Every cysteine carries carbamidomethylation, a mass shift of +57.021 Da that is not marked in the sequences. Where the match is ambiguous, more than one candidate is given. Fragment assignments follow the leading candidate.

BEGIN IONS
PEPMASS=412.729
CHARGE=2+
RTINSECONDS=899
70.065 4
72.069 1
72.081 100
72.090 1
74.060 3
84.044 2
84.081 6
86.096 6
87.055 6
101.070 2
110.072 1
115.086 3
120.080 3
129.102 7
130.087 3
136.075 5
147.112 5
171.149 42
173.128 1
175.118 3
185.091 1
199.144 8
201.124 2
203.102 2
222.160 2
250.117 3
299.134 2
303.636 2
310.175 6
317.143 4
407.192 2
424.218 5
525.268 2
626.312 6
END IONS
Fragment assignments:
72.08 immonium V
171.15 a2
199.14 b2
129.10 y1-H2O
87.06 immonium N
84.08 immonium K-NH3
310.18 y2
626.31 y5
136.08 immonium Y
147.11 y1
424.22 y3
317.14 internal TTN
130.09 y1-NH3
74.06 immonium T
299.13 internal TTN-H2O
525.27 y4
203.10 internal TT
201.12 internal VT
407.19 y3-NH3
173.13 internal VT-CO
185.09 internal TT-H2O
Candidate: VVTTNYK
Conf.: near certain
Modified residues: none
Share of listed intensity explained: 87%
Bonds covered: 5 of 6

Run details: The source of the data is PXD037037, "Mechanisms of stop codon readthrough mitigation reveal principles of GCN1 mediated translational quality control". The study covers Caenorhabditis elegans and Homo sapiens. Digestion protease: trypsin. Fragmentation by HCD; spectra measured on Q Exactive HF.